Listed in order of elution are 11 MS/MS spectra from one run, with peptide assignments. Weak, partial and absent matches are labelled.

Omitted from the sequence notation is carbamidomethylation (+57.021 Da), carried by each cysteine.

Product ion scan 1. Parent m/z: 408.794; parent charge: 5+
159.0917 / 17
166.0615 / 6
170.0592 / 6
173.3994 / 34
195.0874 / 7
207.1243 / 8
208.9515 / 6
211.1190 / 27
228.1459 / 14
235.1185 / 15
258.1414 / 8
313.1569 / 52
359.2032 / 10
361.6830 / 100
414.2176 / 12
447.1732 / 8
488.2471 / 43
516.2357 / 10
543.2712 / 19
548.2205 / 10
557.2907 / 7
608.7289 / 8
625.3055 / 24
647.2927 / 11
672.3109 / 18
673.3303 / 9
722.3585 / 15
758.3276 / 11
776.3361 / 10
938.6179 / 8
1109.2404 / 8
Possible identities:
1) ARWQ(+0.98)EVTHGHDPHESPR - 0.90
Peaks accounted for:
y3 359.2032
y4 488.2471
y5 625.3055
y5^2 313.1569
y6 722.3585
y6^2 361.6830
y9^2 516.2357
b2 228.1459
b4 543.2712
b5 672.3109
b2-NH3 211.1190
internal HG 195.0874
internal PH-CO 207.1243
internal PH 235.1185
internal HGHD 447.1732
imm(W) 159.0917

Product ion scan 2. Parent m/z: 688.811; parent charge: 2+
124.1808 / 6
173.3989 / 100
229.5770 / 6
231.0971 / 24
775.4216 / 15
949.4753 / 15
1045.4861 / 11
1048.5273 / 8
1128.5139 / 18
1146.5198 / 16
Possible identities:
1) M(+15.99)FAVEHSNITPD - 0.55
Peaks accounted for:
y2 231.0971
b9 1045.4861
b10 1146.5198
b10-H2O 1128.5139

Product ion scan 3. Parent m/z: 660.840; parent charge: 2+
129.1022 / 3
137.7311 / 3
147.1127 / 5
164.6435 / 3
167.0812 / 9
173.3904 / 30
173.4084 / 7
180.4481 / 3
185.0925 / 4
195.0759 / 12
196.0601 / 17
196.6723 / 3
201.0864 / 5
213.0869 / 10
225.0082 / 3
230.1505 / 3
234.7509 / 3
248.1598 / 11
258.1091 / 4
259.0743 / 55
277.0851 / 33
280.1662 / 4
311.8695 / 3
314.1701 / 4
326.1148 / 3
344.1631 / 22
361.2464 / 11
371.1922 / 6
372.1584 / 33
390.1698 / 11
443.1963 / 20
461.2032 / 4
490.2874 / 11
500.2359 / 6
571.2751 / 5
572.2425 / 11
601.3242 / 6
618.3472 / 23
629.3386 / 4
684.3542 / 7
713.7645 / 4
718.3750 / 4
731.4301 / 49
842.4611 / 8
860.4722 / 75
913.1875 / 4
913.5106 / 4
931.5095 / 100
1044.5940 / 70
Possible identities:
1) EM(+15.99)IAEIQELTK - 0.99
Peaks accounted for:
y1 147.1127
y2 248.1598
y3 361.2464
y4 490.2874
y5 618.3472
y6 731.4301
y7 860.4722
y8 931.5095
y9 1044.5940
b2 277.0851
b3 390.1698
b4 461.2032
y1-H2O 129.1022
y2-H2O 230.1505
y5-NH3 601.3242
y7-H2O 842.4611
b2-CH4SO 213.0869
b2-H2O 259.0743
b3-H2O 372.1584
b4-H2O 443.1963
b5-H2O 572.2425
internal AE 201.0864
internal QE 258.1091
internal IAE 314.1701
internal EIQ 371.1922
internal EIQE 500.2359

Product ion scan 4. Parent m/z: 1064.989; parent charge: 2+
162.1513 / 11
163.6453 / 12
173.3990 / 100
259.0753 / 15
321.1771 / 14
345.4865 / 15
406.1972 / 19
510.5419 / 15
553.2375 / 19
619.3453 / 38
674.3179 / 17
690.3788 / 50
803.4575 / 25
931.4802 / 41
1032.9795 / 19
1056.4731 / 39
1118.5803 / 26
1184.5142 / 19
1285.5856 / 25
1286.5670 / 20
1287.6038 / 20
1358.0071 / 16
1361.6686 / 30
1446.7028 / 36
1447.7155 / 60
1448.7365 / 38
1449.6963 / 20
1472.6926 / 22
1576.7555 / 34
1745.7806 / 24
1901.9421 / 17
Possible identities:
1) YLEM(+15.99)SQQDEN(+0.98)ALAGQLSSK - 0.75
2) YLEM(+15.99)SQQ(+0.98)DENALAGQLSSK - 0.10
The peaks do not settle the modification site.
Peaks accounted for, assuming the first:
y3 321.1771
y6 619.3453
y7 690.3788
y8 803.4575
y11 1118.5803
y13 1361.6686
y15 1576.7555
b3 406.1972
b4 553.2375
y14-NH3 1472.6926
precursor-NH3^2 1056.4731

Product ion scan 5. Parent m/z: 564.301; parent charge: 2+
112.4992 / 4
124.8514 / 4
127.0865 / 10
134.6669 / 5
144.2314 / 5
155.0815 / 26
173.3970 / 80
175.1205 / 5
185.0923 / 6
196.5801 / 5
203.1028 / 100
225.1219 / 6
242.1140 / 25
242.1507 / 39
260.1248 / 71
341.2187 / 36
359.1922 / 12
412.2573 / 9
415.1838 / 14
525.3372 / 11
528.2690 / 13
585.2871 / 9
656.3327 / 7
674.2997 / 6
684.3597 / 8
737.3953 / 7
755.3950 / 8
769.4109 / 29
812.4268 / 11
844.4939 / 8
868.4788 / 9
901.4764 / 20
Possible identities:
1) IQVIADEVGPS - 0.99
Peaks accounted for:
y2 203.1028
y3 260.1248
y4 359.1922
y7 674.2997
b2 242.1507
b3 341.2187
b5 525.3372
b7 769.4109
b8 868.4788
y2-H2O 185.0923
y3-H2O 242.1140
b2-NH3 225.1219
internal GP-CO 127.0865
internal GP 155.0815
internal QVIA 412.2573
internal ADEV 415.1838

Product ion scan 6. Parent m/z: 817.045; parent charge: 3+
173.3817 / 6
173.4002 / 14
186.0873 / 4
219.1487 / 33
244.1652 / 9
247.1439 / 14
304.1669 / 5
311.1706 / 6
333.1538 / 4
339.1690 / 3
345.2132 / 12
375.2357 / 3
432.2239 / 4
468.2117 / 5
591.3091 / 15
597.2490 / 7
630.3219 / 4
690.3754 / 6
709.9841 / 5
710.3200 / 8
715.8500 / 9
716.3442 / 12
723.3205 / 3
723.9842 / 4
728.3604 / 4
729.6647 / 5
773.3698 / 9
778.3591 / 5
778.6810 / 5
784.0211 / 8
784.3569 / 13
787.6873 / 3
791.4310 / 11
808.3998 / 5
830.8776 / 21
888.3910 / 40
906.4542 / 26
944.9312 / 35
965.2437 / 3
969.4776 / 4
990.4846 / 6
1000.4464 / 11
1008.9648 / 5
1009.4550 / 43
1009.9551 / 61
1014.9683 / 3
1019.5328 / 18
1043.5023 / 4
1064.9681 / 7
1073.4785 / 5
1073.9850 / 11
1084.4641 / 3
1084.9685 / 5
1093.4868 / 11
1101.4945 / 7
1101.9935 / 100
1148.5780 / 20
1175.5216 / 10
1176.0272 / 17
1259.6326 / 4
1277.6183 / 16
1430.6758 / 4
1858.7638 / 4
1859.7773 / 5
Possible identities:
1) VFGQELDDDGN(+0.98)VVREWEDTPK - 0.70
Peaks accounted for:
y2 244.1652
y3 345.2132
y12 1430.6758
y12^2 715.8500
y14^2 830.8776
y15^2 888.3910
y16^2 944.9312
y17^2 1009.4550
y18^2 1073.4785
y19^2 1101.9935
y20^2 1175.5216
y20^3 784.0211
b2 247.1439
b3 304.1669
b4 432.2239
b14^2 773.3698
y17-H2O^2 1000.4464
y18-NH3^2 1064.9681
y19-NH3^2 1093.4868
a2 219.1487
internal GQ 186.0873
internal FGQ 333.1538
y20^3 iso1 784.3569
y17^2 iso1 1009.9551
y18^2 iso1 1073.9850
y20^2 iso1 1176.0272

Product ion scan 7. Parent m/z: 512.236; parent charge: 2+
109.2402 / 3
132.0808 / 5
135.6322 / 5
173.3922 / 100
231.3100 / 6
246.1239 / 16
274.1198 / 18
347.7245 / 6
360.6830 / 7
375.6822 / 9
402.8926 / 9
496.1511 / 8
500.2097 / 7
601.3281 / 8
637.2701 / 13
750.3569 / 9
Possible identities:
1) SWIHSHQ(+0.98)GA - 0.80
Peaks accounted for:
y5 500.2097
y6 637.2701
y7 750.3569
y7^2 375.6822
b2 274.1198
a2 246.1239

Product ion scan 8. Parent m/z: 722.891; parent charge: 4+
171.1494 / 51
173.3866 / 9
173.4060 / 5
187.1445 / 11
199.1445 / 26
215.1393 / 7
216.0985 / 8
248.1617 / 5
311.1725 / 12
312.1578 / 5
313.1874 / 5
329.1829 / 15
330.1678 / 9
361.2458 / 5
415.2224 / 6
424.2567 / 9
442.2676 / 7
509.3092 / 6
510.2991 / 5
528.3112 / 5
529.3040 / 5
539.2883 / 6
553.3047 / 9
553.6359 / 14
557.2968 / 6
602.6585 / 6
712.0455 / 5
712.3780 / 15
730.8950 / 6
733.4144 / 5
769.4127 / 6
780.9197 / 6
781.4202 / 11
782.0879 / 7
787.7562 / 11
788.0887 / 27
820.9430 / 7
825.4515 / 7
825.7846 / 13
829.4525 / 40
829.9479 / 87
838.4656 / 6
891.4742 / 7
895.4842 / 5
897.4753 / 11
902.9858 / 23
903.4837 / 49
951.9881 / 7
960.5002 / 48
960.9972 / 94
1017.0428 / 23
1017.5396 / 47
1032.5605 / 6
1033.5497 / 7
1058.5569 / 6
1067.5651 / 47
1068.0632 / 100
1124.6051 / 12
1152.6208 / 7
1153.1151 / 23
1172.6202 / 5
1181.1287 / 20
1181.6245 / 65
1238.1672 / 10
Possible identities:
1) VVNTLGGITIDFPTALKDHYSGLN(+0.98)ITK - 0.90
Peaks accounted for:
y2 248.1617
y3 361.2458
y7 733.4144
y9 1033.5497
y13^2 730.8950
y14^2 781.4202
y15^2 829.9479
y15^3 553.6359
y16^2 903.4837
y16^3 602.6585
y17^2 960.9972
y18^2 1017.5396
y19^2 1068.0632
y19^3 712.3780
y20^2 1124.6051
y21^2 1153.1151
y22^2 1181.6245
y22^3 788.0887
y23^2 1238.1672
y23^3 825.7846
y25^3 897.4753
b2 199.1445
b3 313.1874
y15-H2O^2 820.9430
y17-H2O^2 951.9881
y22-H2O^2 1172.6202
b5-H2O 509.3092
b5-NH3 510.2991
b9-NH3 838.4656
a2 171.1494
internal TL-CO 187.1445
internal TL 215.1393
internal NT 216.0985
internal NTL-H2O 311.1725
internal TID-H2O 312.1578
internal NTL 329.1829
internal TID 330.1678

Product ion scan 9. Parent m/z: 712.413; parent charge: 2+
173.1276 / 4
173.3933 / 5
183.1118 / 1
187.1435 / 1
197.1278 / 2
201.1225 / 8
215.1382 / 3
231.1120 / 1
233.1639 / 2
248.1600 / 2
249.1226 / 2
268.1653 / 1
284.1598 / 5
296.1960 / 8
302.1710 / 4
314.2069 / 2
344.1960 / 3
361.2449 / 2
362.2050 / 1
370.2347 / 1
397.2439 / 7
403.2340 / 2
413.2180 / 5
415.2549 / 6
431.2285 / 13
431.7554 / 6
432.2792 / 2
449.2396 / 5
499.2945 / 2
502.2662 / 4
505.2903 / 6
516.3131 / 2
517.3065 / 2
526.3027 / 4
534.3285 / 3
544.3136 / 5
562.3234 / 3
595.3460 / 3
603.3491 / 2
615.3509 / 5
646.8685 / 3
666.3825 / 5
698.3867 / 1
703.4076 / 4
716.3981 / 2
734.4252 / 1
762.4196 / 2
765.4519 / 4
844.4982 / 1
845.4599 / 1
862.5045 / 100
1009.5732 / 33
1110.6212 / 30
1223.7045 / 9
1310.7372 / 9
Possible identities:
1) ISLTFPVAYAITK - 0.99
Peaks accounted for:
y2 248.1600
y3 361.2449
y4 432.2792
y5 595.3460
y6 666.3825
y7 765.4519
y8 862.5045
y8^2 431.7554
y9 1009.5732
y9^2 505.2903
y10 1110.6212
y11 1223.7045
y12 1310.7372
b2 201.1225
b3 314.2069
b4 415.2549
b5 562.3234
y8-H2O 844.4982
y11-H2O^2 603.3491
y12-H2O^2 646.8685
b2-H2O 183.1118
b3-H2O 296.1960
b4-H2O 397.2439
b5-H2O 544.3136
a2 173.1276
a5 534.3285
precursor-H2O^2 703.4076
internal LT-CO 187.1435
internal PV 197.1278
internal LT 215.1382
internal TF-H2O 231.1120
internal TF 249.1226
internal PVA 268.1653
internal SLT-H2O 284.1598
internal SLT 302.1710
internal FPV 344.1960
internal LTF 362.2050
internal PVAY 431.2285
internal SLTF 449.2396
internal PVAYA 502.2662
internal PVAYAI 615.3509

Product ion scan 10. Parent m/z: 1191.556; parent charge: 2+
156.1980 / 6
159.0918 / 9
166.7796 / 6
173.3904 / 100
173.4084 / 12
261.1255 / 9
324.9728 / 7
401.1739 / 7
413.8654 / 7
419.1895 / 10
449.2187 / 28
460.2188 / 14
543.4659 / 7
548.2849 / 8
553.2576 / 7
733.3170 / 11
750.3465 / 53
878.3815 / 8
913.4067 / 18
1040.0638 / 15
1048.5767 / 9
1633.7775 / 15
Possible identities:
1) VYWVLNGYTTSANYPYAQSAN - 0.90
Peaks accounted for:
y4 419.1895
y7 750.3465
y8 913.4067
b3 449.2187
b4 548.2849
y7-NH3 733.3170
internal PYAQ 460.2188
imm(W) 159.0918

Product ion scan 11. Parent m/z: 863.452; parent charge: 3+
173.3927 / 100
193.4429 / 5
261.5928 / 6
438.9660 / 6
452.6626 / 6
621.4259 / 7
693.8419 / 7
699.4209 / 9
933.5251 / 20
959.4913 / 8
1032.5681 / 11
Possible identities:
1) DQSPTLSAAAMEALAVVAYLQPVSR - 0.60
Peaks accounted for:
y6 699.4209
y8 933.5251
y9 1032.5681

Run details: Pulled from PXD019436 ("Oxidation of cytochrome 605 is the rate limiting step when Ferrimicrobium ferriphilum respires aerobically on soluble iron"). The origin of the sample is Ferrimicrobium acidiphilum DSM 19497. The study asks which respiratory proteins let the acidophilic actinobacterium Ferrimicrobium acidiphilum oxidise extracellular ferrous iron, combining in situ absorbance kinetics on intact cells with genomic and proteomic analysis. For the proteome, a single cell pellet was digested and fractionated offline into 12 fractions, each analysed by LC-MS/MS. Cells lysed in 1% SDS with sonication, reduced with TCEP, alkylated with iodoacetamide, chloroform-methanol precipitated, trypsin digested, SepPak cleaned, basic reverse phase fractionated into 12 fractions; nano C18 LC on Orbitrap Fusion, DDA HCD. The sample: run type: fraction series; strain: DSM 19497; material: cells; fraction: basic reverse phase fraction 05. enzyme=trypsin. Instrument: Orbitrap Fusion (fragmentation by HCD).